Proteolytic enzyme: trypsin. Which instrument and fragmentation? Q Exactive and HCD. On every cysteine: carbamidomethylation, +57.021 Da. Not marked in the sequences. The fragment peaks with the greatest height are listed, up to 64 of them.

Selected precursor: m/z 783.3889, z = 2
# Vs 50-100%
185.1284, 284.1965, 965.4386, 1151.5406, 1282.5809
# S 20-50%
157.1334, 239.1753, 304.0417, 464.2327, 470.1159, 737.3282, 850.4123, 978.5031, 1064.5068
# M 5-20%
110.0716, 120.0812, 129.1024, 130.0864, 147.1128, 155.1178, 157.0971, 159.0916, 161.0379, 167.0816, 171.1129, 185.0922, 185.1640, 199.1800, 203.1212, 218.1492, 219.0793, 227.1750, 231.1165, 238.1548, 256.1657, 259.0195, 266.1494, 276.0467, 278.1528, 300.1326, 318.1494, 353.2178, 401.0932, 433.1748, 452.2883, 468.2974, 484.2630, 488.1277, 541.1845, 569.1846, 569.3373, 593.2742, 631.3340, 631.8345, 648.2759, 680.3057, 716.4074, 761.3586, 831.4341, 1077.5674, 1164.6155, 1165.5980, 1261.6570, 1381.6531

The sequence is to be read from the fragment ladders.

From precursor m/z 783.3889 and charge 2+, the neutral mass comes to 1564.763 Da.

y series from the C-terminal end, starting value H2O + H+ (19.018):
y1 147.1128: +128.0950 = K
y2 278.1528: +131.0400 = M
y3 464.2327: +186.0799 = W
y4 593.2742: +129.0415 = E
y5 680.3057: +87.0315 = S
y6 737.3282: +57.0225 = G
y7 850.4123: +113.0841 = L/I
y8 965.4386: +115.0263 = D
y9 1064.5068: +99.0682 = V
y10 1151.5406: +87.0338 = S
y11 1282.5809: +131.0403 = M
y12 1381.6531: +99.0722 = V
Mass difference, last y ion to MH+: 184.12 = tentatively A + L/I, order unknown

Series: b; read from: N-terminus; start: a proton (1.007):
b2 185.1284: +184.1211 = tentatively A + L/I, order unknown
b3 284.1965: +99.0681 = V

Result: [184.1211 Da]VMSVDLGSEWMK, incomplete where a mass is shown. Read L as L or I.

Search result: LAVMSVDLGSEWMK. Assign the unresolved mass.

184.1211 = LA (calculated 184.121)
Whole peptide: calculated 1564.763 Da, measured 1564.763.

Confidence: 99%
Fragment matches: b2+ 185.1284 | b3+ 284.1965 | y10+ 1151.5406 | y11+ 1282.5809 | y8+ 965.4386 | y6+ 737.3282 | y7+ 850.4123 | a2+ 157.1334 | y9+ 1064.5068 | y3+ 464.2327 | VM-CO internal 203.1212 | y1+ 147.1128 | y2+ 278.1528 | y5+ 680.3057 | VM internal 231.1165 | y12+ 1381.6531 | y1-H2O+ 129.1024 | y1-NH3+ 130.0864 | y4+ 593.2742 | AV internal 171.1129 | VMS internal 318.1494 | immonium W 159.0916 | MSVD internal 433.1748 | b5-H2O+ 484.2630 | MS internal 219.0793